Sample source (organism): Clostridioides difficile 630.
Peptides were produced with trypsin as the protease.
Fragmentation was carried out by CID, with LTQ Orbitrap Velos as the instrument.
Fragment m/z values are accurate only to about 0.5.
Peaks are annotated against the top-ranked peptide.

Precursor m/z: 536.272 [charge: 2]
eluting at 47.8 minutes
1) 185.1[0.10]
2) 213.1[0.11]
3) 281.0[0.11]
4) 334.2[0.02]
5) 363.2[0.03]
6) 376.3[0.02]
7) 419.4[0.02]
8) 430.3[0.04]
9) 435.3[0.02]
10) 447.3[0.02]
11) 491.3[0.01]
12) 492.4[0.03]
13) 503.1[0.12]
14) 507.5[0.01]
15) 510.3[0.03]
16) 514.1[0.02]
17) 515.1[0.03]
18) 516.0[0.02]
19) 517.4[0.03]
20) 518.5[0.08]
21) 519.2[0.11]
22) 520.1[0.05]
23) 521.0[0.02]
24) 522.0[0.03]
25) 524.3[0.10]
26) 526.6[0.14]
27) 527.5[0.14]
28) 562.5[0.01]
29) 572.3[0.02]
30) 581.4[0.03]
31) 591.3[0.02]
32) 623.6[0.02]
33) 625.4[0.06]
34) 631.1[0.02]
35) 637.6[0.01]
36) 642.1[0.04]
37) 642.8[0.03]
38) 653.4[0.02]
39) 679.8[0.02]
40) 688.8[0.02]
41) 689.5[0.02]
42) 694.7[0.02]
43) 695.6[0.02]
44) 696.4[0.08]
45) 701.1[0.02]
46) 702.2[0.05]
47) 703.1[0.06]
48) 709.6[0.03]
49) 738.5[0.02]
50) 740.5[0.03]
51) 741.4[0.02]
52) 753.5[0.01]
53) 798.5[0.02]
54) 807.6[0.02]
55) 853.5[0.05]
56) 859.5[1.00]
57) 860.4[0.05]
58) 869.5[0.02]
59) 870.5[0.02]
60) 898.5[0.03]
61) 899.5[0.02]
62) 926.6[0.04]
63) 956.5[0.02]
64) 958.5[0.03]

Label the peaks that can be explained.
a2 185.1
b2 213.1
y3 363.2
y7^2 430.3
b4 491.3
y4 510.3
parent-18^2 527.5
y5 581.4
y6 696.4
y7 859.5
y7 13C 860.4
y8 958.5

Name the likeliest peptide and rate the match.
{"LVYDAFSEK": "99%"}

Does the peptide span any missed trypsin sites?
No missed cleavages.